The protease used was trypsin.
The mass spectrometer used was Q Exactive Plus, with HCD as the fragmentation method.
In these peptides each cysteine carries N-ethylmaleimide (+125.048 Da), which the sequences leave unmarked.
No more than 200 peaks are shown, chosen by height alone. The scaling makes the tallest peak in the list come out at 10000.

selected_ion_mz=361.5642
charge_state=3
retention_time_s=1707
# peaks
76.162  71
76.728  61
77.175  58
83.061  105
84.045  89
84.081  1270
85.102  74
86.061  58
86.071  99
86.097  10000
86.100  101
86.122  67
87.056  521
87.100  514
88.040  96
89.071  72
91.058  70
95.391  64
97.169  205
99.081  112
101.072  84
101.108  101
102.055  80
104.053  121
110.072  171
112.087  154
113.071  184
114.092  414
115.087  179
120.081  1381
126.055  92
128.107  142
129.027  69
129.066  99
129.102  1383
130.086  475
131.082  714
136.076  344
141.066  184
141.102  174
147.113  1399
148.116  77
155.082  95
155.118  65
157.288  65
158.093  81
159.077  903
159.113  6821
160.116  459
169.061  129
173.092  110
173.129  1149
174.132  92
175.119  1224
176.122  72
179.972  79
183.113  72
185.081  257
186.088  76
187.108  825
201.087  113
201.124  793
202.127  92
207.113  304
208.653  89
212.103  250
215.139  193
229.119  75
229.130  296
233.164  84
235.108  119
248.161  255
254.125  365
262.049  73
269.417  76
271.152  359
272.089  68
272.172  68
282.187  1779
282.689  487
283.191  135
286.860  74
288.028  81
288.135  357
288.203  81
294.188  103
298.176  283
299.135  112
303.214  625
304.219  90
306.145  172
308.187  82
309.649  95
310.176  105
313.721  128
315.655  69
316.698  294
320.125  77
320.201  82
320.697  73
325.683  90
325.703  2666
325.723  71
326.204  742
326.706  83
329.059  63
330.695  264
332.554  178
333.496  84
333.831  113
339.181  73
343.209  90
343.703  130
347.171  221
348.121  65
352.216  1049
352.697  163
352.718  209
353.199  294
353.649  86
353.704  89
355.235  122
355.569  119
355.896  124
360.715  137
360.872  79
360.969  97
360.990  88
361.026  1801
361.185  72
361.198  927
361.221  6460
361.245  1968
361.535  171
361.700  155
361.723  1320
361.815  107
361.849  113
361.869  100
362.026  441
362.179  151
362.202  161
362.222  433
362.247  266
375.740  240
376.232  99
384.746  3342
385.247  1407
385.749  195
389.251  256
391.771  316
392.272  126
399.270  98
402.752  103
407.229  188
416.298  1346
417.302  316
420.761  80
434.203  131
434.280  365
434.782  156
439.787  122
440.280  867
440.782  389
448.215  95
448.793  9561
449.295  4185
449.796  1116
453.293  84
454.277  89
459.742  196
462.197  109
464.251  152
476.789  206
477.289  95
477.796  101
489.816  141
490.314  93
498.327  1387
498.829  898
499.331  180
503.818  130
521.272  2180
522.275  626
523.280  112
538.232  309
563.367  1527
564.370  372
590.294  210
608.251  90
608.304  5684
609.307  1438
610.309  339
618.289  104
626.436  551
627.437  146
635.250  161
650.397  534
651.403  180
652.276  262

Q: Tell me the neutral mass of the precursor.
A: Take the m/z, subtract 1.00728, multiply what remains by 3, and you get 1081.671 Da.

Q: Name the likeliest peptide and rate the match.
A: SVNRPILRK [near certain]

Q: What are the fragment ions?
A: 147.113 (y1 +K), 303.214 (y2 +R), 416.298 (y3 +L), 208.653 (y3^2), 626.436 (y5 +PI), 313.721 (y5^2), 391.771 (y6^2 +R), 448.793 (y7^2 +N), 498.327 (y8^2 +V), 332.554 (y8^3), 187.108 (b2 +SV), 229.130 (b4^2 +NR), 129.102 (y1-H2O), 130.086 (y1-NH3), 399.270 (y3-NH3), 440.280 (y7-NH3^2), 489.816 (y8-NH3^2), 325.683 (b6-NH3^2), 159.113 (a2), 271.152 (int NR), 84.081 (immonium K-NH3), 86.097 (immonium L/I), 87.056 (immonium N), 101.108 (immonium K), 112.087 (immonium R-NH3), 148.116 (y1 iso1), 160.116 (a2 iso1), 304.219 (y2 iso1), 392.272 (y6^2 iso1), 417.302 (y3 iso1), 440.782 (y7-NH3^2 iso1), 449.295 (y7^2 iso1), 449.796 (y7^2 iso2), 490.314 (y8-NH3^2 iso1), 498.829 (y8^2 iso1), 499.331 (y8^2 iso2), 627.437 (y5 iso1)